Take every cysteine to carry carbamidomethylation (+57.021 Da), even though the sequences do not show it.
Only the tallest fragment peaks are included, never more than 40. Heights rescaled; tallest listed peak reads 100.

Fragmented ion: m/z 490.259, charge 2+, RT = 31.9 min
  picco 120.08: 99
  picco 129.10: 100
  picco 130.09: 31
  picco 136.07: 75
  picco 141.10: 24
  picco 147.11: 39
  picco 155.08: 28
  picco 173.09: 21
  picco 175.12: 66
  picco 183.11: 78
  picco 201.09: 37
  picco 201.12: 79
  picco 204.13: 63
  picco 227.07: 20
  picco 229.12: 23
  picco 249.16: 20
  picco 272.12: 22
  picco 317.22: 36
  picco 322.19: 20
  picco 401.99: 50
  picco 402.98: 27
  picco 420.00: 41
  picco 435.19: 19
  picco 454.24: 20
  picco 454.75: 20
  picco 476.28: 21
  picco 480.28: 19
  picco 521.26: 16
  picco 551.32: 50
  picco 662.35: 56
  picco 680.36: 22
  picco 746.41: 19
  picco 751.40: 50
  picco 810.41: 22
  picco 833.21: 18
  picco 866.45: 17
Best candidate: EVAEAYLGK
ID confidence: 99%
Modified residues: none
Elemental formula: C44H70N10O15
Theoretical neutral mass: 978.5022 Da
Bonds covered: 7 of 8
Measured neutral mass: 978.503 Da
Stretches of unproven order: E1-V2
Fragment annotation:
y1-H2O	129.10
y1-NH3	130.09
Imm-Y	136.07
y1	147.11
a2	201.12
y2	204.13
b2	229.12
internal AEA	272.12
y3	317.22
internal AEAY	435.19
y4	480.28
y5	551.32
y6-H2O	662.35
y6	680.36
y7	751.40

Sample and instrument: Enzymatic digestion was performed using trypsin. Acquisition instrument: Q Exactive HF.